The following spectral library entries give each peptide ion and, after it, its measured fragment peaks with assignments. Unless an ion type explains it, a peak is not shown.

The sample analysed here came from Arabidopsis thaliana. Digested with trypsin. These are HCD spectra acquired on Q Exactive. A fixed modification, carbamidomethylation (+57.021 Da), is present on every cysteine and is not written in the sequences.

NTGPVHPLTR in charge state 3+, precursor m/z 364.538
  110.072[65] (imm(H))
  127.087[10] (GP-CO internal)
  155.082[9] (GP internal)
  158.093[3] (y1-NH3+)
  169.134[14] (PV-CO internal)
  175.120[17] (y1+)
  183.150[11] (PL-CO internal)
  188.104[8] (a2+)
  197.129[4] (PV internal)
  199.072[3] (b2-NH3+)
  211.145[6] (PL internal)
  215.139[7] (LT internal)
  216.099[3] (b2+)
  235.120[4] (HP internal)
  243.656[21] (y4++)
  255.109[2] (b3-H2O+)
  259.141[8] (y2-NH3+)
  273.834[3] (y7+++)
  276.167[14] (y2+)
  303.181[5] (y5-H2O++)
  312.186[19] (y5++)
  334.188[5] (PVH internal)
  372.224[2] (y3-NH3+)
  389.252[21] (y3+)
  391.210[2] (GPVH internal)
  410.247[4] (y7++)
  468.295[2] (y4-H2O+)
  469.279[9] (y4-NH3+)
  486.305[100] (y4+)
  605.354[3] (y5-H2O+)
  623.365[23] (y5+)
  722.434[7] (y6+)
Confidence in the match: firm

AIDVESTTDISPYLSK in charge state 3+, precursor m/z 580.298
  102.055[4] (imm(E))
  129.103[8] (y1-H2O+)
  130.086[4] (y1-NH3+)
  136.076[14] (imm(Y))
  147.113[8] (y1+)
  157.098[6] (SP-CO internal)
  157.134[100] (a2+)
  171.077[6] (ST-H2O internal)
  173.129[5] (IS-CO internal)
  183.114[4] (IS-H2O internal)
  185.093[10] (SP internal)
  185.129[26] (b2+)
  187.108[52] (DV-CO internal)
  189.087[7] (ST internal)
  199.072[6] (ES-H2O internal)
  201.124[29] (IS internal)
  215.103[25] (DV internal)
  216.135[5] (y2-H2O+)
  217.083[10] (ES internal)
  229.119[18] (ID internal)
  233.129[16] (PY-CO internal)
  234.146[25] (y2+)
  261.124[27] (PY internal)
  298.141[4] (VES-H2O internal)
  300.155[41] (b3+)
  304.177[14] (y5++)
  316.151[6] (VES internal)
  344.146[19] (DVE internal)
  347.230[28] (y3+)
  347.693[4] (y6++)
  348.156[20] (SPY internal)
  371.231[10] (a4+)
  374.208[15] (PYL internal)
  399.230[10] (b4+)
  405.163[5] (STTD internal)
  431.176[5] (DVES internal)
  461.240[18] (ISPY internal)
  510.295[16] (y4+)
  528.268[10] (b5+)
  589.339[4] (y5-H2O+)
  607.347[73] (y5+)
  676.370[6] (y6-H2O+)
  694.379[74] (y6+)
  807.465[19] (y7+)
  922.491[17] (y8+)
  1023.537[7] (y9+)
Confidence in the match: firm

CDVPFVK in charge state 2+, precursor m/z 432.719
  120.081[23] (imm(F))
  129.103[32] (y1-H2O+)
  130.087[38] (y1-NH3+)
  133.043[47] (a1+)
  147.113[53] (y1+)
  197.129[8] (VP internal)
  217.134[43] (PF-CO internal)
  228.171[7] (y2-H2O+)
  245.129[96] (PF internal)
  245.655[5] (y4++)
  246.182[54] (y2+)
  248.071[13] (a2+)
  258.055[8] (b2-H2O+)
  276.065[77] (b2+)
  312.155[4] (DVP internal)
  344.197[46] (VPF internal)
  347.139[13] (a3+)
  357.123[7] (b3-H2O+)
  375.134[32] (b3+)
  393.250[24] (y3+)
  443.266[5] (VPFV internal)
  454.174[4] (b4-H2O+)
  459.225[5] (DVPF internal)
  472.188[7] (b4+)
  490.303[100] (y4+)
  589.372[20] (y5+)
  601.242[5] (b5-H2O+)
  704.400[12] (y6+)
Confidence in the match: firm

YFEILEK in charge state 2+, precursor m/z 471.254
  102.055[1] (imm(E))
  120.081[100] (imm(F))
  129.102[5] (y1-H2O+)
  130.086[3] (y1-NH3+)
  136.076[44] (imm(Y))
  147.113[5] (y1+)
  199.181[4] (IL-CO internal)
  215.139[4] (EI-CO internal)
  227.176[3] (IL internal)
  243.134[6] (EI internal)
  249.123[2] (FE-CO internal)
  258.145[6] (y2-H2O+)
  276.156[6] (y2+)
  277.119[8] (FE internal)
  283.144[13] (a2+)
  311.138[2] (b2+)
  356.217[2] (EIL internal)
  389.241[8] (y3+)
  502.325[4] (y4+)
  613.357[2] (y5-H2O+)
  631.367[6] (y5+)
  778.433[6] (y6+)
Confidence in the match: firm

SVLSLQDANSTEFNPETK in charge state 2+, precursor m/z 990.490
  101.071[18] (imm(Q))
  120.081[25] (imm(F))
  129.102[21] (y1-H2O+)
  147.113[14] (y1+)
  159.113[50] (a2+)
  169.097[9] (b2-H2O+)
  187.108[78] (b2+)
  248.161[33] (y2+)
  300.192[31] (b3+)
  311.172[8] (SLQ-H2O internal)
  329.183[22] (SLQ internal)
  357.177[8] (LQD internal)
  359.193[18] (y3-H2O+)
  369.214[55] (b4-H2O+)
  387.223[20] (b4+)
  474.257[100] (y4+)
  482.303[11] (b5-H2O+)
  735.373[22] (y6+)
  864.409[8] (y7+)
  965.452[18] (y8+)
  1052.504[7] (y9+)
Confidence in the match: good

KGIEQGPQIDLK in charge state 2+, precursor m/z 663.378
  129.103[87] (y1-H2O+)
  130.087[34] (y1-NH3+)
  147.113[67] (y1+)
  186.124[10] (b2+)
  226.119[12] (PQ internal)
  242.189[10] (y2-H2O+)
  260.197[100] (y2+)
  299.208[17] (b3+)
  375.225[33] (y3+)
  428.256[18] (b4+)
  454.231[16] (PQID internal)
  488.310[13] (y4+)
  556.310[16] (b5+)
  613.331[26] (b6+)
  654.367[13] (precursor-H2O++)
  654.866[17] (precursor-NH3++)
  713.421[20] (y6+)
  770.445[44] (y7+)
  821.426[10] (b8-NH3+)
  838.445[34] (b8+)
  881.478[19] (y8-NH3+)
  951.532[13] (b9+)
  1027.545[14] (y9+)
  1066.556[60] (b10+)
  1197.659[11] (y11+)
Confidence in the match: firm